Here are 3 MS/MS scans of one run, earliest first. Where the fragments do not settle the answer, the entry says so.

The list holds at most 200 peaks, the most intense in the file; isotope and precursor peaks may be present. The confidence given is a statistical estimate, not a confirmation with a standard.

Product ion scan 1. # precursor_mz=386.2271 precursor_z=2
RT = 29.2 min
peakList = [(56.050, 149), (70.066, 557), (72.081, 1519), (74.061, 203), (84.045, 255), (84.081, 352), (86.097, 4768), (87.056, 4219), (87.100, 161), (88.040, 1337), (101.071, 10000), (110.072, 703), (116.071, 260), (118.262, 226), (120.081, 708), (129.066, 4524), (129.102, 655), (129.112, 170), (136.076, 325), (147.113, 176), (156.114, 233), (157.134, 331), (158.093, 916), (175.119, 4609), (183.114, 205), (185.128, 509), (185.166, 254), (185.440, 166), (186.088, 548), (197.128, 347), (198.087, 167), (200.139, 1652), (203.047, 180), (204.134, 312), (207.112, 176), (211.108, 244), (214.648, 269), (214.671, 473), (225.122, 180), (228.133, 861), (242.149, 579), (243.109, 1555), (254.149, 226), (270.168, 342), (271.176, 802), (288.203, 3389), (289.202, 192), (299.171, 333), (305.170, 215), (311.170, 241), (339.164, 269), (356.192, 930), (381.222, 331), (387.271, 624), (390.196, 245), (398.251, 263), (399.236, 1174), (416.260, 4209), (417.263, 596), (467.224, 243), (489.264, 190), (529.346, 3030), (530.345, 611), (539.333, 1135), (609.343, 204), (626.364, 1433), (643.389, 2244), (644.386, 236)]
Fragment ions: 101.071 a2, 86.097 immonium L/I, 175.119 y1, 129.066 b2, 87.056 immonium N, 416.260 y3, 288.203 y2, 529.346 y4, 643.389 y5, 200.139 internal NL-CO, 243.109 b3, 626.364 y5-NH3, 399.236 y3-NH3, 356.192 b4, 158.093 y1-NH3, 228.133 internal NL, 271.176 y2-NH3, 530.345 y4 iso1, 417.263 y3 iso1, 242.149 internal LQ, 186.088 internal AN, 299.171 internal ANL, 339.164 b4-NH3, 398.251 y3-H2O, 84.045 immonium Q-NH3, 467.224 b5-NH3, 129.112 immonium R, 87.100 immonium L/I iso1
Potential peptides:
  GANLQIR | 80%
  anything else | 20%

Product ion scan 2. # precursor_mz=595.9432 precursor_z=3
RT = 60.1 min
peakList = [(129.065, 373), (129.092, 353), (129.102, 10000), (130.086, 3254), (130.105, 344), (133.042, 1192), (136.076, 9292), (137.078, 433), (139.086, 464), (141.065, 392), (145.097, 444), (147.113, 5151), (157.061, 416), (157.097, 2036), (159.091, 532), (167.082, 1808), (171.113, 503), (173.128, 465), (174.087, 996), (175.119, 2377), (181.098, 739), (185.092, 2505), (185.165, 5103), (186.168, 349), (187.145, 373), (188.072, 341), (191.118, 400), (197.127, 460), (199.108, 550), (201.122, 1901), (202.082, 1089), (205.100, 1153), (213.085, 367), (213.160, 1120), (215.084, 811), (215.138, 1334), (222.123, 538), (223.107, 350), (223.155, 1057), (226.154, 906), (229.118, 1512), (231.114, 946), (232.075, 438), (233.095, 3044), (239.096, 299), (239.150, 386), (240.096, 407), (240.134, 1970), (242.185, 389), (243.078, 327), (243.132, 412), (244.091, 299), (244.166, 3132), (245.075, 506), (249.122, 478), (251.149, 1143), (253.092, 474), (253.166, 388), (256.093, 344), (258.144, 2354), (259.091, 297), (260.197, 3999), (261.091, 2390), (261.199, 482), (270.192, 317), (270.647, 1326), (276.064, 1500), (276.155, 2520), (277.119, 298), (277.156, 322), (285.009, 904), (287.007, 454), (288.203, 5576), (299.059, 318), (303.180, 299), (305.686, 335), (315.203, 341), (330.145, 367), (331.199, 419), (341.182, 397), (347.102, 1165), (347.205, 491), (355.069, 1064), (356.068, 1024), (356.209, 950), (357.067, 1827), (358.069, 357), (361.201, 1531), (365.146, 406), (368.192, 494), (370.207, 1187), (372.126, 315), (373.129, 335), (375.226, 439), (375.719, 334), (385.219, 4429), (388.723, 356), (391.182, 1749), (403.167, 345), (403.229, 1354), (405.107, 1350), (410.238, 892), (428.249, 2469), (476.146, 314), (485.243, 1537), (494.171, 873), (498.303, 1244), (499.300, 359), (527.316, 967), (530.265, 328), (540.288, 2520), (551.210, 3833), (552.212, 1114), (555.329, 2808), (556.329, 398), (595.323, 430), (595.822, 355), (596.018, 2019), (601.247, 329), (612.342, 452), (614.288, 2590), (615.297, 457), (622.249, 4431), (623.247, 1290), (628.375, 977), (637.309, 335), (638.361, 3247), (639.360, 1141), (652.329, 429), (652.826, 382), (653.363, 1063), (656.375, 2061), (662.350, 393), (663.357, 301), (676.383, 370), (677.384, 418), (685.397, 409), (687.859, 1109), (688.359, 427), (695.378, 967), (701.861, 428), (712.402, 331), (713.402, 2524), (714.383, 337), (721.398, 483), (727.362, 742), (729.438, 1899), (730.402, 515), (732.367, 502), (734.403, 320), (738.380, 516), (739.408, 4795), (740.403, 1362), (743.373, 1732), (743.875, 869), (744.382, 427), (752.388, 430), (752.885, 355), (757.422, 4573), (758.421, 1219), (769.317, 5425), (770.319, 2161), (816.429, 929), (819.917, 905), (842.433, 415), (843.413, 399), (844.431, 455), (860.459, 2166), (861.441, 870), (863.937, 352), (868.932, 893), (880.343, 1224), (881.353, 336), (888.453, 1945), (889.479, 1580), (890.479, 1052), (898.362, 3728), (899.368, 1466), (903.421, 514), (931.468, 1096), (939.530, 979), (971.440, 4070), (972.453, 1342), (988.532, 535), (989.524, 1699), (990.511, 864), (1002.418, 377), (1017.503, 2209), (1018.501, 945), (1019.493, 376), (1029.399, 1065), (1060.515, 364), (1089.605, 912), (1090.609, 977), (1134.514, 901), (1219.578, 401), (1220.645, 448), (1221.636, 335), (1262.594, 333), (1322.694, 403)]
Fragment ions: -
Potential peptides: no peptide assigned

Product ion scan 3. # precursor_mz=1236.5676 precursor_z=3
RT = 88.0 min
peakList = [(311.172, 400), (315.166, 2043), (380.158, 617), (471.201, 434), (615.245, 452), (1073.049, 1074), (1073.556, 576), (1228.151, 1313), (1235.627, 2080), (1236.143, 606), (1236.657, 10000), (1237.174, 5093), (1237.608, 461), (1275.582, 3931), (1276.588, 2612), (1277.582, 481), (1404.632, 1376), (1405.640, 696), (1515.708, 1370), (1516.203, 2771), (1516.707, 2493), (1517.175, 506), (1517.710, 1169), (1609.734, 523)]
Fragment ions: -
Potential peptides: no peptide assigned

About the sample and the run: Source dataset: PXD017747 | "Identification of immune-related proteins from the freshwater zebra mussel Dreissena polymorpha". Organism of origin: Dreissena polymorpha. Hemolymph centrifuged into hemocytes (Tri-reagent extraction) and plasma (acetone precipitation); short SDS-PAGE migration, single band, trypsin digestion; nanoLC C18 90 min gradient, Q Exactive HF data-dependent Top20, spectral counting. Proteolytic enzyme: trypsin. The instrument in this experiment was Q Exactive HF.